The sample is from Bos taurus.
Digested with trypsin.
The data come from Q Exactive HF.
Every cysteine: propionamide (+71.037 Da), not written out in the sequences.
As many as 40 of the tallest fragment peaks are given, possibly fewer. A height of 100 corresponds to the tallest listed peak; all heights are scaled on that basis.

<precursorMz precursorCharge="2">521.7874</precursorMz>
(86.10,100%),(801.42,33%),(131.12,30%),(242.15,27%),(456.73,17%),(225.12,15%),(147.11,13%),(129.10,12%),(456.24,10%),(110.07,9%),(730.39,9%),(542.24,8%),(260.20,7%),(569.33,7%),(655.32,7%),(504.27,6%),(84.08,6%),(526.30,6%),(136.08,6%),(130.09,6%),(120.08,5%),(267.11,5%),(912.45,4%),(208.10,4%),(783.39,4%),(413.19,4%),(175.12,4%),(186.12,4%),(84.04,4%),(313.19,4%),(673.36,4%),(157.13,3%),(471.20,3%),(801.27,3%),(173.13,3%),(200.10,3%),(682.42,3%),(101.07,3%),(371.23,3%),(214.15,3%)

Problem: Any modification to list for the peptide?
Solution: Modifications to report: none.

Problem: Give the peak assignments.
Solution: [(147.11, "y1"), (260.20, "y2"), (526.30, "y4"), (673.36, "y5"), (730.39, "y6"), (801.42, "y7"), (242.15, "b2"), (313.19, "b3"), (129.10, "y1-H2O"), (130.09, "y1-NH3"), (371.23, "y3-H2O"), (912.45, "y8-NH3"), (456.24, "y8-H2O²⁺"), (456.73, "y8-NH3²⁺"), (225.12, "b2-NH3"), (214.15, "a2"), (200.10, "QA internal"), (267.11, "HE internal"), (413.19, "AGFH internal"), (471.20, "GFHE internal"), (84.04, "imm. E-H2O"), (84.08, "imm. K-NH3"), (86.10, "imm. L/I"), (101.07, "imm. Q"), (110.07, "imm. H"), (120.08, "imm. F")]

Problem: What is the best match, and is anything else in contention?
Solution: LQAGFHELK
Certainty: 99%